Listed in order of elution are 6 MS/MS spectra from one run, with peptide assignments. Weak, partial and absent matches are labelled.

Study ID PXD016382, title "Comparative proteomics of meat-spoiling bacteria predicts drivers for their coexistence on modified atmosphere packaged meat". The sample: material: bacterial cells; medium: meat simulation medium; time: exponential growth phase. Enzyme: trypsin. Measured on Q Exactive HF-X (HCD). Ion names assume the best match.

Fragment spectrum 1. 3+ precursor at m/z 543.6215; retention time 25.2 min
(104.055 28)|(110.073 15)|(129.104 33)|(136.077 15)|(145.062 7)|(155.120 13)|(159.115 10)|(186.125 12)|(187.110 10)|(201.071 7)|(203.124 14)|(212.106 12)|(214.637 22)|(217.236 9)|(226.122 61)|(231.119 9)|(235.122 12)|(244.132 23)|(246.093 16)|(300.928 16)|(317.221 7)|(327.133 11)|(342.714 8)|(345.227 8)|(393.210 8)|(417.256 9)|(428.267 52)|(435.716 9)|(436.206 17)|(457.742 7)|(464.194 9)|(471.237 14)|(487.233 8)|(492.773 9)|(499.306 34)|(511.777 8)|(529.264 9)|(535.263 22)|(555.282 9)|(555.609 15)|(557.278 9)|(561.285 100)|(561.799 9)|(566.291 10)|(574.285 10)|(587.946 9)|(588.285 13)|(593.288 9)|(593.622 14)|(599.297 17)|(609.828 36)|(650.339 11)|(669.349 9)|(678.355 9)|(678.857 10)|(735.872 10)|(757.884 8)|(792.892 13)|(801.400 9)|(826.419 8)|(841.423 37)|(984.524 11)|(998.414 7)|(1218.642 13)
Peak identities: 110.07 (imm. H), 129.10 (y1-H2O), 136.08 (imm. Y), 244.13 (y2-NH3), 435.72 (b7++), 471.24 (b8++), 557.28 (y5-NH3), 574.29 (y5), 650.34 (b5), 757.88 (y13++)
Peptide matches:
#1 LNERHYGALQGQNK with an M+1 precursor (60%)
#2 another sequence or form (40%)
Precursor neutral mass: 1627.843 Da (M+1 peak)

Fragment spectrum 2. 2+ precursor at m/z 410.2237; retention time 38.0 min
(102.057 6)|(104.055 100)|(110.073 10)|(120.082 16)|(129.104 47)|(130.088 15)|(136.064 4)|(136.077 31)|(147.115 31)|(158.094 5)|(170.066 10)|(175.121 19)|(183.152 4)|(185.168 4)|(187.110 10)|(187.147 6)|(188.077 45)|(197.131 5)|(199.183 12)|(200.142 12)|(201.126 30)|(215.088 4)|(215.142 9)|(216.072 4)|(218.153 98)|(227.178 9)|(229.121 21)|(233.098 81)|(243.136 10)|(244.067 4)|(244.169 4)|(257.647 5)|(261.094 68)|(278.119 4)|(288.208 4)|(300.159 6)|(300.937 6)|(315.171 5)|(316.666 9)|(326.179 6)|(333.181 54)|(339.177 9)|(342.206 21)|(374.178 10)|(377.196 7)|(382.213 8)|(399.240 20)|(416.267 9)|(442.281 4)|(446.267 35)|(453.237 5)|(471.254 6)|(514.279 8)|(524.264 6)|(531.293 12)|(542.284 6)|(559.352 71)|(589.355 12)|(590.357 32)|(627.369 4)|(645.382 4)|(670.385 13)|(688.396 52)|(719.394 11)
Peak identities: 102.06 (imm. E), 104.06 (imm. M), 129.10 (y1-H2O), 130.09 (y1-NH3), 147.12 (y1), 199.18 (int(II-CO)), 200.14 (y2-H2O), 201.13 (y2-NH3), 215.14 (int(EI-CO)), 218.15 (y2), 227.18 (int(II)), 229.12 (int(ID)), 233.10 (a2), 243.14 (int(EI)), 261.09 (b2), 300.16 (int(IDA)), 315.17 (y3-H2O), 333.18 (y3), 342.21 (int(IID)), 374.18 (b3), 446.27 (y4), 471.25 (int(EIID)), 559.35 (y5), 670.39 (y6-H2O), 688.40 (y6)
Peptide matches:
#1 MEIIDAK (99%)
PTMs: none
Bond coverage: 6 of 6
Precursor neutral mass: 818.433 Da

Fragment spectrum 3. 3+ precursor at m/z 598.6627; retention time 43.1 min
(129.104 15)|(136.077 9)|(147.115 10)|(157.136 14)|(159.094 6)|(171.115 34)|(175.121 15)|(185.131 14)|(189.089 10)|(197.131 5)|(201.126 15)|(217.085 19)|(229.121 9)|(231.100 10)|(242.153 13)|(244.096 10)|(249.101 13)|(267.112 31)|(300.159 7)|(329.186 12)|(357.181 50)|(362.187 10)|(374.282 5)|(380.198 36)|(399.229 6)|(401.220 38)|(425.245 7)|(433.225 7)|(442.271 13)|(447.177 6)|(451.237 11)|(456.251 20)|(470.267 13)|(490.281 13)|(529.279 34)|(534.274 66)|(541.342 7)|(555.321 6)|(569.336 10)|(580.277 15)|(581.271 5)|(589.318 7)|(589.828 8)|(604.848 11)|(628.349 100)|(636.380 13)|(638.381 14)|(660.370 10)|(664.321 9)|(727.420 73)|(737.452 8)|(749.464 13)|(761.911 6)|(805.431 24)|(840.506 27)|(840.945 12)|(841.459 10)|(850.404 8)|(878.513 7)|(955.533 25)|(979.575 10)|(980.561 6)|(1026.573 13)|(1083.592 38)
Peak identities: 157.14 (a2), 175.12 (y1), 185.13 (b2), 329.19 (b4), 604.85 (y11++), 660.37 (y12-NH3++), 761.91 (y14++), 805.43 (y15++), 840.95 (y16++)
Peptide matches:
#1 IASGEQGPLHLQTSLSR (75%)
#2 another sequence or form (25%)
Precursor neutral mass: 1792.966 Da

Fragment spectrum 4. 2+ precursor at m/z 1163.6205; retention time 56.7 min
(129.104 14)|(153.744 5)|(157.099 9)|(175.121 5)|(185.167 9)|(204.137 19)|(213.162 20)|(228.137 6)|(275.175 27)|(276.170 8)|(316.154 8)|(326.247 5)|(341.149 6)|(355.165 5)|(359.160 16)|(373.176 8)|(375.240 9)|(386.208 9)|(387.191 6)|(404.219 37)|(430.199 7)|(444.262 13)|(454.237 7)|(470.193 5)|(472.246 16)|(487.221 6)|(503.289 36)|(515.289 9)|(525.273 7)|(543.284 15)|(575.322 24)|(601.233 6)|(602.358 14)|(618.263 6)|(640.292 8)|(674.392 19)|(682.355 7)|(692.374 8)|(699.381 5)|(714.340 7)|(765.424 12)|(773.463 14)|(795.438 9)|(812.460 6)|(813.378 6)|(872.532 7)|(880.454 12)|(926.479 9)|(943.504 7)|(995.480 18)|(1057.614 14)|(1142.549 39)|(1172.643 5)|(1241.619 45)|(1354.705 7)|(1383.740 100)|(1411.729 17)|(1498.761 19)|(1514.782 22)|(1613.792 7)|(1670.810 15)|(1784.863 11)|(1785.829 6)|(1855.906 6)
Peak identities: 175.12 (y1), 185.17 (a2), 213.16 (b2), 276.17 (y2), 326.25 (b3), 373.18 (int(SN[Deamidated]GL)), 375.24 (y3), 430.20 (int(INSN[Deamidated])), 575.32 (y5), 674.39 (y6), 682.36 (b7-NH3), 692.37 (y13++), 699.38 (b7), 773.46 (y7), 795.44 (b8-NH3), 812.46 (b8), 872.53 (y8), 926.48 (b9-NH3), 943.50 (b9), 1057.61 (y10), 1172.64 (y11), 1383.74 (y13), 1514.78 (y14)
Peptide matches:
#1 VLINSN[Deamidated]GLMPNDGQVVVAEVTR (60%)
#2 VLIN[Deamidated]SNGLMPNDGQVVVAEVTR (35%)
Too few site-determining ions to place the modification firmly.
Precursor neutral mass: 2325.226 Da

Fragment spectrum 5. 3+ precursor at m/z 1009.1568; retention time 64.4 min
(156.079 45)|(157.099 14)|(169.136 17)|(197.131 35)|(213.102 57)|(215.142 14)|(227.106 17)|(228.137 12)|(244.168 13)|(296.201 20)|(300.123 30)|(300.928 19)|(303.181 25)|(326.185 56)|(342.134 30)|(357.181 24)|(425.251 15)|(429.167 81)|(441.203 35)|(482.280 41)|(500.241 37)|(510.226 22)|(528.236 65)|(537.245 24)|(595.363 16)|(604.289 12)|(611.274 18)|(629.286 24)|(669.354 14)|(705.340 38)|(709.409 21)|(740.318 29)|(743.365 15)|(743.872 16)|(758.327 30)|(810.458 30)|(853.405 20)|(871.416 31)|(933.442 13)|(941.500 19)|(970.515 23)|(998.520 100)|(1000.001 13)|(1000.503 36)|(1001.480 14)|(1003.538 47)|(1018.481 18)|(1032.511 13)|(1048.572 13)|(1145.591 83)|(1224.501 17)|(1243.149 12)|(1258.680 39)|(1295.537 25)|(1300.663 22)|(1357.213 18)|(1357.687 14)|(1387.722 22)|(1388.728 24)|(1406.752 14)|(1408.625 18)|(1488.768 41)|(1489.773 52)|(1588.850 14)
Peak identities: 303.18 (y2), 537.25 (b5), 604.29 (y4), 705.34 (b7), 743.37 (b14-H2O++), 743.87 (b14-NH3++), 933.44 (b9), 1032.51 (b10), 1224.50 (y9), 1295.54 (y10), 1408.63 (y11)
Peptide matches:
#1 HGDNLPAPMVEQLTILADDNFEWDQR with an M+1 precursor (85%)
#2 another sequence or form (15%)
PTMs: none
Bond coverage: 9 of 25
Precursor neutral mass: 3024.449 Da (M+1 peak)

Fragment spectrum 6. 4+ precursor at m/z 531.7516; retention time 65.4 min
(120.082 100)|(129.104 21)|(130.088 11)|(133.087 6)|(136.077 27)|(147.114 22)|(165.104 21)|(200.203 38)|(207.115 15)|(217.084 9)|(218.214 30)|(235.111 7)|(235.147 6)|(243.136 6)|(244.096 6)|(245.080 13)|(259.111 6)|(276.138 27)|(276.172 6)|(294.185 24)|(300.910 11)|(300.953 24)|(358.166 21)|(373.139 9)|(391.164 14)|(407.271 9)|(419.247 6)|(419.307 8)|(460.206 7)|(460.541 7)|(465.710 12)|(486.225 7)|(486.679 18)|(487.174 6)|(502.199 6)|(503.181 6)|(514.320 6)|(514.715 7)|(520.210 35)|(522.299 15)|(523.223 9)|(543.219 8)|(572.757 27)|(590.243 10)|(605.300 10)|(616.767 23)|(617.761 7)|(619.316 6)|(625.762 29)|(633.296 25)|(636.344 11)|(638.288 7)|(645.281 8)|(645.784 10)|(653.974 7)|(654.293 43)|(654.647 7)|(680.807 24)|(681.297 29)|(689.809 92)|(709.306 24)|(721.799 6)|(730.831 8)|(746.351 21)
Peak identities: 120.08 (imm. F), 129.10 (y1-H2O), 130.09 (y1-NH3), 136.08 (imm. Y), 147.11 (y1), 207.12 (int(AY-CO)), 217.08 (int(DE-CO)), 235.11 (int(AY)), 243.14 (int(EL)), 244.10 (int(QD)), 245.08 (int(DE)), 259.11 (b2-NH3), 276.14 (b2), 294.19 (y2), 358.17 (int(DEL)), 373.14 (int(QDE)), 391.16 (b3), 407.27 (y3), 486.23 (int(QDEL)), 502.20 (b4-H2O), 503.18 (b4-NH3), 514.72 (y9-NH3++), 520.21 (b4), 522.30 (y4), 523.22 (y9++), 572.76 (y10++), 605.30 (a5), 619.32 (y5-NH3), 633.30 (b5), 636.34 (y5), 645.28 (y11-H2O++), 645.78 (y11-NH3++), 654.29 (y11++), 680.81 (y12-H2O++), 681.30 (y12-NH3++), 689.81 (y12++), 746.35 (y13++)
Peptide matches:
#1 FQDELIAYVDANANDLFK and a calcium ion in place of two protons (+37.947 Da), position not fixed by the fragments (90%)
Precursor neutral mass: 2122.977 Da